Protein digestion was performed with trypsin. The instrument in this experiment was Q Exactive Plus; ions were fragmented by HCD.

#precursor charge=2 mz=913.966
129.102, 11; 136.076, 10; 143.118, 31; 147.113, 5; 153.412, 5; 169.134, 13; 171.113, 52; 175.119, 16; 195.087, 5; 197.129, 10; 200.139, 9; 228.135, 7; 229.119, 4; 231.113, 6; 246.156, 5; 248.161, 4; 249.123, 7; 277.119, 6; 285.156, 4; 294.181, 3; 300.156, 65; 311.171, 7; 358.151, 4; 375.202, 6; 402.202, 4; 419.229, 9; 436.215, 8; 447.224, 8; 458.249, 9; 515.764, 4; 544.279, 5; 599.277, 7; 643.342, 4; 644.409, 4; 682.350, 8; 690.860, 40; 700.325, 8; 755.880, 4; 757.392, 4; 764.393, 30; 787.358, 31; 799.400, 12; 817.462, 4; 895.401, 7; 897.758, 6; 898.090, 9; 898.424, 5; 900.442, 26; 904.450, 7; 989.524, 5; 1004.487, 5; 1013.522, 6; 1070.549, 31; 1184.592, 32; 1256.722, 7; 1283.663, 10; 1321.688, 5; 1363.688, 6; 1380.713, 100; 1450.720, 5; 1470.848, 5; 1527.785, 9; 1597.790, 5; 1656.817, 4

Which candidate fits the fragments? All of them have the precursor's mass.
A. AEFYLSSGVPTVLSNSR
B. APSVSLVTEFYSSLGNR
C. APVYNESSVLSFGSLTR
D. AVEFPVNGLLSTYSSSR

D fits best.

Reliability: secure
Marked peaks:
136.076 immonium Y
143.118 a(2)
169.134 int. PV-CO
171.113 b(2)
175.119 y(1)
197.129 int. PV
229.119 int. VE
249.123 int. EF-CO
277.119 int. EF
285.156 int. NGL
300.156 b(3)
311.171 int. PVN
419.229 a(4)
436.215 y(4)
447.224 b(4)
544.279 b(5)
599.277 y(5)
643.342 b(6)
682.350 y(13)-NH3++
690.860 y(13)++
700.325 y(6)
755.880 y(14)-NH3++
757.392 b(7)
764.393 y(14)++
787.358 y(7)
900.442 y(8)
1013.522 y(9)
1070.549 y(10)
1184.592 y(11)
1283.663 y(12)
1363.688 y(13)-NH3
1380.713 y(13)
1527.785 y(14)
1656.817 y(15)